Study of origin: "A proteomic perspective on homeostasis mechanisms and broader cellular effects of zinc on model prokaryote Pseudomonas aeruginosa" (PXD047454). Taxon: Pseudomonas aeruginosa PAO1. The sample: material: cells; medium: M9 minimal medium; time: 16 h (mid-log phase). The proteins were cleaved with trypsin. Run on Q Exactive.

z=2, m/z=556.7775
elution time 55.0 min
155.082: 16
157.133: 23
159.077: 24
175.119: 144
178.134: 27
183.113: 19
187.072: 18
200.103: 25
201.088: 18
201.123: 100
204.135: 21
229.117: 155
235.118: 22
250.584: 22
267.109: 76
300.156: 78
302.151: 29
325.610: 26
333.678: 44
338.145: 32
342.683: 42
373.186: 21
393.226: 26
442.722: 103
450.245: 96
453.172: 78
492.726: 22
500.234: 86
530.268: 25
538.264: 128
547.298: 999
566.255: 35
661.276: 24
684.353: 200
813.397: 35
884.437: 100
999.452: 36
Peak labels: 175.119 y1, 393.226 y3, 450.245 y4, 547.298 y5, 684.353 y6, 342.683 y6++, 813.397 y7, 884.437 y8, 442.722 y8++, 999.452 y9, 500.234 y9++, 229.117 b2, 300.156 b3, 566.255 b5, 530.268 y5-NH3, 201.123 a2, 538.264 a5, 155.082 int. PG, 159.077 int. DA-CO, 187.072 int. DA, 201.088 int. AE, 235.118 int. HP, 267.109 int. EH, 302.151 int. PGF, 338.145 int. AEH, 373.186 int. PGFA, 453.172 int. DAEH
Top hit: LDAEHPGFAR
Est. probability: 0.99
Not ruled out: none
PTMs: none; Error: -0.5 ppm; Share of listed intensity explained: 92%; Cleavages seen: 8 of 9; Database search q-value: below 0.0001; From protein: Sulfite reductase (cysI, Q9I2Q7); Residues: 311-320; Stretches of unproven order: F8-A9